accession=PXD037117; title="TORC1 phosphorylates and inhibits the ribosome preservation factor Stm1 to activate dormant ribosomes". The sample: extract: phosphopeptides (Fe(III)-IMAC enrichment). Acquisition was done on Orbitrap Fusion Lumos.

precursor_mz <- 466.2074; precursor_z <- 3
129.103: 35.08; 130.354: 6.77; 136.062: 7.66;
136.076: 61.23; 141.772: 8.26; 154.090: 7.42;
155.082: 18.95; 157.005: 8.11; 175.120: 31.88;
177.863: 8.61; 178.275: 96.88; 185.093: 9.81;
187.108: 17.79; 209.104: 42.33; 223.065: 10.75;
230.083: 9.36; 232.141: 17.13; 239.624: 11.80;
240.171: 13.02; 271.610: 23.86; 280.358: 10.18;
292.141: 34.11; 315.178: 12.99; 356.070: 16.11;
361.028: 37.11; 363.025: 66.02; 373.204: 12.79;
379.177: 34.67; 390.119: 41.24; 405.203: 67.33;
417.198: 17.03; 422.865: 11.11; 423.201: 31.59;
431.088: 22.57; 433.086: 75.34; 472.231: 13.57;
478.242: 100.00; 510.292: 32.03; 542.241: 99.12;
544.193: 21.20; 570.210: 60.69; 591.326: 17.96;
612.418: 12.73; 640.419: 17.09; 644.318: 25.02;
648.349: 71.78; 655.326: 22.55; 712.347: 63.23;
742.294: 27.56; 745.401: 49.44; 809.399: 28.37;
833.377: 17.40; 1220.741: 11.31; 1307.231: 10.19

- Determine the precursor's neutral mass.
  1395.600 Da, i.e. (m/z − 1.00728) × 3.

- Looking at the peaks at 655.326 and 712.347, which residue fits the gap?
  The spacing of 57.021 matches glycine (G), whose residue mass is 57.021.

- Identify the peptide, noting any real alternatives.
  AHT(ph)PTPGIYM(ox)GR (very likely)

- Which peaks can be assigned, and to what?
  {"y1 +R": 175.120, "y2 +G": 232.141, "y3 +M(ox)": 379.177, "y4 +Y": 542.241, "y5 +I": 655.326, "y6 +G": 712.347, "y7 +P": 809.399, "y7²⁺": 405.203, "b2 +AH": 209.104, "b3 +T(ph)": 390.119, "b7": 742.294, "y3-CH4SO": 315.178, "y4-CH4SO": 478.242, "y5-CH4SO": 591.326, "y6-CH4SO": 648.349, "y7-CH4SO": 745.401, "y7-CH4SO²⁺": 373.204, "b3-H3PO4": 292.141, "b5-H2O": 570.210, "b7-H3PO4": 644.318, "PG internal": 155.082, "imm. Y": 136.076}

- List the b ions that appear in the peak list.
  b2, b3 and b7.